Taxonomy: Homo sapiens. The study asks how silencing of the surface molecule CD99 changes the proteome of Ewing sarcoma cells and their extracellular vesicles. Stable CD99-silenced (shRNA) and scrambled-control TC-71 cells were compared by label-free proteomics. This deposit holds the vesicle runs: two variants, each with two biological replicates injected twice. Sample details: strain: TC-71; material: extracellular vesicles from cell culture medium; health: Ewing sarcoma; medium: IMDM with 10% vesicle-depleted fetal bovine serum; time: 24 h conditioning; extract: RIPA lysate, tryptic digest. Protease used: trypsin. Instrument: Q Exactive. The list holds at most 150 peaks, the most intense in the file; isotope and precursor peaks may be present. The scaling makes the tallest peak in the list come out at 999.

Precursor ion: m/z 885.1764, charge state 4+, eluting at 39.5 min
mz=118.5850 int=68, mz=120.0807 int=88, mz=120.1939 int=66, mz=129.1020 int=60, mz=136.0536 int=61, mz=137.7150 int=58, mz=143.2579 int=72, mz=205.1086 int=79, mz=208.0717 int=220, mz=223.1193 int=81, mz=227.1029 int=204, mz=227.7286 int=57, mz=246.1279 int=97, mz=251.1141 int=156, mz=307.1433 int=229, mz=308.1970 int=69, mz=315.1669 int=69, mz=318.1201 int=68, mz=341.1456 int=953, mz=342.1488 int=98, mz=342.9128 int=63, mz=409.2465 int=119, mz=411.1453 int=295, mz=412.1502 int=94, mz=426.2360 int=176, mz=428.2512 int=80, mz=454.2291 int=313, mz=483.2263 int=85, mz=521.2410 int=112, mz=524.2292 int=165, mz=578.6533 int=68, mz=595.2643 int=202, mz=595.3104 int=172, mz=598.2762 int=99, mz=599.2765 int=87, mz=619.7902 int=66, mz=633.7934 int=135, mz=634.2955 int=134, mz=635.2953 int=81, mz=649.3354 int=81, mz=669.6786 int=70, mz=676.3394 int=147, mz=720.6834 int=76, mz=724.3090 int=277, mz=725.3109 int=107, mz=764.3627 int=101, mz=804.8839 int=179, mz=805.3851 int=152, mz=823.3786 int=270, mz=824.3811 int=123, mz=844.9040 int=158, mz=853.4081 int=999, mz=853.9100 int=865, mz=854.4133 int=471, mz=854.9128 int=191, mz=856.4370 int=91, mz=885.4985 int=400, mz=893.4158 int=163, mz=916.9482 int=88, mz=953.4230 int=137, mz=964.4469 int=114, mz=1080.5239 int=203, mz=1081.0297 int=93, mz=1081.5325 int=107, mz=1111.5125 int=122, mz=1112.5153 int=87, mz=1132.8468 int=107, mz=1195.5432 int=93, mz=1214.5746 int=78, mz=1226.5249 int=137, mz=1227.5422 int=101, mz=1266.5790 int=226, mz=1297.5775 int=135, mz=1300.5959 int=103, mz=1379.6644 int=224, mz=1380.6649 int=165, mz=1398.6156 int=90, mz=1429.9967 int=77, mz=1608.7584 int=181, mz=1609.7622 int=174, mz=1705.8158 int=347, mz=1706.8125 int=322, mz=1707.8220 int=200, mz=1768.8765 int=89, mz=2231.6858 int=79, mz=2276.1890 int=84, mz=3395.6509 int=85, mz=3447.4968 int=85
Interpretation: [+26.0157]-SHC[+57.0215]IAEVEKDAIPENLPPLTADFAEDKDVC[+57.0215]K, probability 0.90
Monoisotopic mass: 3536.6803 Da
Cleavages seen: 21 of 30
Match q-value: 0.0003
Protein match: Albumin (ALB, P02769)
Taxon: Bos taurus
Order taken from the database: S1-H2, E8-K9, P13-L16, A21-D22, A24-E25, D28-V29, C30-K31
Labelled peaks: 307.1433 [y2] | 521.2410 [y4] | 649.3354 [y5] | 764.3627 [y6] | 964.4469 [y8] | 1111.5125 [y9] | 1297.5775 [y11] | 1398.6156 [y12] | 1608.7584 [y14] | 804.8839 [y14++] | 1705.8158 [y15] | 853.4081 [y15++] | 251.1141 [b2] | 411.1453 [b3] | 524.2292 [b4] | 595.2643 [b5] | 724.3090 [b6] | 823.3786 [b7] | 1080.5239 [b9] | 1195.5432 [b10] | 598.2762 [b10++] | 1266.5790 [b11] | 633.7934 [b11++] | 1379.6644 [b12] | 916.9482 [b16++] | 676.3394 [b18+++] | 129.1020 [y1-H2O] | 844.9040 [y15-NH3++] | 223.1193 [a2] | 227.1029 [PE internal] | 308.1970 [LPP internal] | 315.1669 [KDA internal] | 341.1456 [PEN internal] | 409.2465 [PPLT internal] | 428.2512 [KDAI internal] | 454.2291 [IPEN internal] | 595.3104 [PPLTAD internal] | 120.0807 [immonium F] | 342.1488 [PEN internal 13C] | 412.1502 [b3 13C] | 634.2955 [b11++ 13C] | 725.3109 [b6 13C] | 805.3851 [y14++ 13C] | 824.3811 [b7 13C] | 853.9100 [y15++ 13C] | 854.4133 [y15++ 13C2] | 854.9128 [y15++ 13C3] | 1081.5325 [b9 13C] | 1112.5153 [y9 13C] | 1380.6649 [b12 13C] | 1609.7622 [y14 13C] | 1706.8125 [y15 13C] | 1707.8220 [y15 13C2]